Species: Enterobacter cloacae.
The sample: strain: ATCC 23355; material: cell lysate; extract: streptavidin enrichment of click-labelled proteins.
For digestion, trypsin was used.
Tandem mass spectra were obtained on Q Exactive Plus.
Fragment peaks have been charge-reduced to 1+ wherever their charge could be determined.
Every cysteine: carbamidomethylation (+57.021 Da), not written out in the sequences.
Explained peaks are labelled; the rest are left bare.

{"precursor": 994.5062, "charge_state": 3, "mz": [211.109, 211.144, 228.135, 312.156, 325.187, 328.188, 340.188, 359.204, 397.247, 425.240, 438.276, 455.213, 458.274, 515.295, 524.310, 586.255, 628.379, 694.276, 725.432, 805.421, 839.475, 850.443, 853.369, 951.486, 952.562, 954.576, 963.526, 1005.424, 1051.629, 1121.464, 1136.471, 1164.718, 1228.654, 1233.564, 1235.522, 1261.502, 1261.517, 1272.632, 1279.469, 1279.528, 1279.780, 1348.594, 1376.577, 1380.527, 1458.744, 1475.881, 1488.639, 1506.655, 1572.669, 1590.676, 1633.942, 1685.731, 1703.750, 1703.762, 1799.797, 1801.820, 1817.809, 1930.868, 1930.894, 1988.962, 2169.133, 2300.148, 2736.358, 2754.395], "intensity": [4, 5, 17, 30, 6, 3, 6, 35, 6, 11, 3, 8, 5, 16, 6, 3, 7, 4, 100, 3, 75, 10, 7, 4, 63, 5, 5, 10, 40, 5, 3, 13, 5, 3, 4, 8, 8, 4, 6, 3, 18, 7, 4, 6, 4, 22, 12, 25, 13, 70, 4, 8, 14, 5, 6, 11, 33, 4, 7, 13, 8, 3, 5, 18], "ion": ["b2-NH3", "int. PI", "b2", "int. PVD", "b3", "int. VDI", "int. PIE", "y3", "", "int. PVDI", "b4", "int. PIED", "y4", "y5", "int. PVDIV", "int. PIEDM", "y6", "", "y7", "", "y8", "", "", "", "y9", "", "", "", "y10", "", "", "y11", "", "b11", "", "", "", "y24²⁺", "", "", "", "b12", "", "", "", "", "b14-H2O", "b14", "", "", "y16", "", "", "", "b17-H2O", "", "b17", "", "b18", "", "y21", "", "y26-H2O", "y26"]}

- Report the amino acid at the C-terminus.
  Arginine, R.

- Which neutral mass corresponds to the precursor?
  Neutral mass = 3 × (m/z − 1.00728) = 2980.497 Da.

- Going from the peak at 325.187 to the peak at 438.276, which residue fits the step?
  Gap of 113.089 observed, consistent with residue mass 113.084 for leucine or isoleucine (L/I).

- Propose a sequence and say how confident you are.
  INPIEDMPHDAN(+0.98)GTPVDIVLNPLGVPSR, probability 98%

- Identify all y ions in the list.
  y3, y4, y5, y6, y7, y8, y9, y10, y11, y16, y21, y24 and y26.

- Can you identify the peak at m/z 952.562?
  That peak, m/z 952.562, is y9: the last 9 residues (LNPLGVPSR), charge 1+.

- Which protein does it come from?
  DNA-directed RNA polymerase subunit beta (rpoB, A0A3R8YZ93), residues 1079 to 1106 (other genes whose proteins hold it: 1).

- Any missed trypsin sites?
  No missed sites.